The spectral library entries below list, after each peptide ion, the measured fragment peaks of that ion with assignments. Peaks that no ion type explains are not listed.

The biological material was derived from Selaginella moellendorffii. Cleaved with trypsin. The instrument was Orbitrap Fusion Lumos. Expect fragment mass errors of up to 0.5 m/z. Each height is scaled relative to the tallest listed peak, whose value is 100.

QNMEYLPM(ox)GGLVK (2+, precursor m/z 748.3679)
357.17, 3 (b3-NH3)
485.40, 3 (b4-H2O)
486.29, 10 (b4-NH3)
487.36, 2 (b4-NH3 M+1)
503.42, 2 (b4)
648.57, 2 (b5-H2O)
649.41, 17 (b5-NH3)
650.31, 4 (b5-NH3 M+1)
666.45, 3 (b5)
717.57, 61 (y7)
718.55, 14 (y7 M+1)
739.70, 100 (prec-H2O^2)
761.53, 3 (b6-H2O)
762.53, 7 (b6-NH3)
763.47, 2 (b6-NH3 M+1)
779.52, 6 (b6)
780.60, 2 (b6 M+1)
830.67, 24 (y8)
831.69, 7 (y8 M+1)
993.80, 17 (y9)
994.74, 6 (y9 M+1)
1122.83, 9 (y10)
1123.80, 4 (y10 M+1)
1253.84, 7 (y11)
1254.87, 3 (y11 M+1)
Probability: 0.99

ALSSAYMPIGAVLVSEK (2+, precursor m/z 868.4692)
363.41, 3 (y3)
430.42, 2 (b5)
462.45, 3 (y4)
575.51, 8 (b6-H2O or y5)
593.52, 10 (b6)
594.52, 2 (b6 M+1)
674.70, 2 (y6)
696.60, 2 (a7)
706.60, 12 (b7-H2O)
724.64, 15 (b7)
725.63, 4 (b7 M+1)
745.73, 2 (y7)
776.88, 4 (y15^2)
802.77, 7 (y8)
934.78, 2 (b9)
1012.92, 100 (y10)
1013.86, 33 (y10 M+1)
1062.85, 2 (b11)
1143.95, 35 (y11)
1144.92, 12 (y11 M+1)
1161.85, 2 (b12)
1162.90, 1 (b12 M+1)
1274.99, 2 (b13)
1307.00, 27 (y12)
1307.98, 13 (y12 M+1)
1356.03, 2 (b14-H2O)
1357.00, 1 (b14-H2O M+1)
1374.05, 5 (b14)
1375.10, 3 (b14 M+1)
1378.05, 4 (y13)
1379.07, 2 (y13 M+1)
Probability: 0.99

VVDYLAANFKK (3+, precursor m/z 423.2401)
171.18, 3 (a2)
199.17, 3 (b2)
414.66, 2 (b8-H2O^2)
478.02, 3 (y8^2)
535.70, 100 (y9^2)
585.21, 23 (y10^2)
Probability: 0.99